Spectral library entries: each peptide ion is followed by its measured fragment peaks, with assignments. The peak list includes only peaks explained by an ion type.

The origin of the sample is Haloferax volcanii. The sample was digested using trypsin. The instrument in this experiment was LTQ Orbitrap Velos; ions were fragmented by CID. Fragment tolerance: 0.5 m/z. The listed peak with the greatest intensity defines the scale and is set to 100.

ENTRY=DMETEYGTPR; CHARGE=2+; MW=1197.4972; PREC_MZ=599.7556
#m/z | abundance | label
219.0 | 7 | a2
247.0 | 8 | b2
272.1 | 17 | y2
373.2 | 16 | y3
376.0 | 10 | b3
430.2 | 28 | y4
431.2 | 2 | y4 13C
476.9 | 12 | y8²⁺ or b4
542.2 | 2 | y9²⁺
575.3 | 7 | y5-H2O
576.5 | 3 | y5-H2O 13C
588.2 | 11 | b5-H2O
589.1 | 1 | b5-H2O 13C
590.7 | 100 | parent-H2O²⁺
593.3 | 24 | y5
606.2 | 4 | b5
722.3 | 15 | y6
723.3 | 2 | y6 13C
751.2 | 6 | b6-H2O
769.3 | 18 | b6
770.3 | 3 | b6 13C
805.4 | 3 | y7-H2O
808.3 | 3 | b7-H2O
823.4 | 30 | y7
824.4 | 2 | y7 13C
826.3 | 15 | b7
827.3 | 2 | b7 13C
909.2 | 10 | b8-H2O
910.1 | 2 | b8-H2O 13C
927.3 | 20 | b8
928.4 | 3 | b8 13C
934.5 | 6 | y8-H2O
935.5 | 2 | y8-H2O 13C
952.4 | 21 | y8
953.4 | 3 | y8 13C
END
Reliability: high

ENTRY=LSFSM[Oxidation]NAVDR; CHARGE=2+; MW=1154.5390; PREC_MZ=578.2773
#m/z | abundance | label
175.1 | 4 | y1
201.1 | 3 | b2
290.1 | 11 | y2
330.1 | 8 | b3-H2O
389.2 | 14 | y3
390.2 | 3 | y3 13C
435.3 | 3 | b4
460.3 | 8 | y4
469.4 | 15 | y8-H2O²⁺
478.3 | 100 | y8²⁺
521.9 | 21 | y9²⁺
557.2 | 9 | y5-NH3
558.1 | 2 | y5-NH3 13C
564.3 | 2 | b5-H2O
569.3 | 77 | parent-H2O²⁺
679.2 | 3 | b6-NH3
721.4 | 16 | y6
722.3 | 3 | y6 13C
749.4 | 8 | b7-H2O
767.5 | 4 | b7
808.4 | 43 | y7
809.4 | 13 | y7 13C
866.5 | 6 | b8
867.5 | 2 | b8 13C
955.5 | 23 | y8
956.5 | 6 | y8 13C
981.5 | 5 | b9
982.5 | 2 | b9 13C
1042.5 | 6 | y9
1043.5 | 2 | y9 13C
END
Reliability: high

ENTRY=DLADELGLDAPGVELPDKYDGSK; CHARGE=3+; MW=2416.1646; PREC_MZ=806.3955
#m/z | abundance | label
544.3 | 4 | b5
657.3 | 9 | b6
714.4 | 5 | b7
738.5 | 13 | y14²⁺
796.1 | 43 | y15²⁺
827.5 | 5 | b8
852.6 | 16 | y16²⁺
881.1 | 100 | y17²⁺
937.6 | 29 | y18²⁺
1002.2 | 13 | y19²⁺
1022.4 | 3 | y9
1059.7 | 27 | y20²⁺
1095.2 | 26 | y21²⁺
END
Reliability: high

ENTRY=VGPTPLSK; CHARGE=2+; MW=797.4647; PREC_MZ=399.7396
#m/z | abundance | label
157.1 | 4 | b2
312.7 | 3 | y6-H2O²⁺
321.7 | 100 | y6²⁺
337.2 | 1 | b4-H2O
350.2 | 6 | y7²⁺
390.8 | 22 | parent-H2O²⁺
444.3 | 4 | y4
642.4 | 19 | y6
643.3 | 3 | y6 13C
699.4 | 14 | y7
700.4 | 2 | y7 13C
END
Reliability: high

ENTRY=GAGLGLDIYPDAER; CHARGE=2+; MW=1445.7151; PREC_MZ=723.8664
#m/z | abundance | label
271.1 | 5 | a4
299.2 | 4 | b4
328.2 | 3 | a5
375.3 | 5 | y3
441.2 | 10 | a6
451.2 | 21 | b6-H2O
452.2 | 5 | b6-H2O 13C
469.3 | 7 | b6
490.2 | 4 | y4
566.3 | 14 | b7-H2O
567.3 | 3 | b7-H2O 13C
584.3 | 13 | b7
585.4 | 3 | b7 13C
587.3 | 85 | y5
588.3 | 14 | y5 13C
660.0 | 20 | y12²⁺
669.4 | 7 | a8
679.4 | 21 | b8-H2O
680.3 | 10 | b8-H2O 13C
697.3 | 45 | b8
698.4 | 11 | b8 13C
715.0 | 29 | parent-H2O²⁺
732.4 | 3 | y6-H2O
750.3 | 100 | y6
751.3 | 33 | y6 13C
842.4 | 19 | b9-H2O
843.4 | 8 | b9-H2O 13C
860.4 | 29 | b9
861.5 | 14 | b9 13C
863.4 | 36 | y7
864.4 | 14 | y7 13C
978.5 | 68 | y8
979.5 | 29 | y8 13C
1072.5 | 3 | b11
1091.5 | 15 | y9
1092.6 | 8 | y9 13C
1148.5 | 34 | y10
1149.5 | 21 | y10 13C
END
Reliability: high